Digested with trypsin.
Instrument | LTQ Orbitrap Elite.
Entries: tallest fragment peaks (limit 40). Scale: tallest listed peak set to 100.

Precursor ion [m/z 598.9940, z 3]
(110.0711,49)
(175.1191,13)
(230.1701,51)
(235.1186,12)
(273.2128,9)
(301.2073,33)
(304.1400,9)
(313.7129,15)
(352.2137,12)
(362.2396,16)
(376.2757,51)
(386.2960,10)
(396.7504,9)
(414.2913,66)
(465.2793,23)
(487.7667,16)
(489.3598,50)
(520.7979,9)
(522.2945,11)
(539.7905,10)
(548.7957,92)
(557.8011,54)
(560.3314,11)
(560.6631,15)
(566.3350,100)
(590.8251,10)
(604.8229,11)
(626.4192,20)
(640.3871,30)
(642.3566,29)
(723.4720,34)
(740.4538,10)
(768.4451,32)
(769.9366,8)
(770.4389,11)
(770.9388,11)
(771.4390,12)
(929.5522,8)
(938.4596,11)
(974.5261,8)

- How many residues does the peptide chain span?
  Residues: 11.

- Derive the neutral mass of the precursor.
  1793.960 Da, obtained as 3 × (m/z − 1.00728).

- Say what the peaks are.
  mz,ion
376.2757,y1
489.3598,y2
626.4192,y3
313.7129,y3^2+
723.4720,y4
362.2396,y4^2+
301.2073,b1
414.2913,b2
640.3871,b4
768.4451,b5
396.7504,y5-H3PO4^2+
929.5522,y6-H3PO4
465.2793,y6-H3PO4^2+
642.3566,y9-H3PO4^2+
974.5261,b7-H3PO4
487.7667,b7-H3PO4^2+
604.8229,b9-H3PO4^2+
273.2128,a1
386.2960,a2
740.4538,a5
566.3350,p-H3PO4^3+
235.1186,internal PH
110.0711,Imm-H
230.1701,whole tag

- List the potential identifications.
  [TMT6plex]-AIPEQHS[Phospho]PHLK[TMT6plex]
Probability correct: 99%

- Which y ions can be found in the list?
  y1, y2, y3 and y4.

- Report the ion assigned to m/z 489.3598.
  The peak at m/z 489.3598 is the ion y2, which here means the last 2 residues (LK), charge 1+.

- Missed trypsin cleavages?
  None.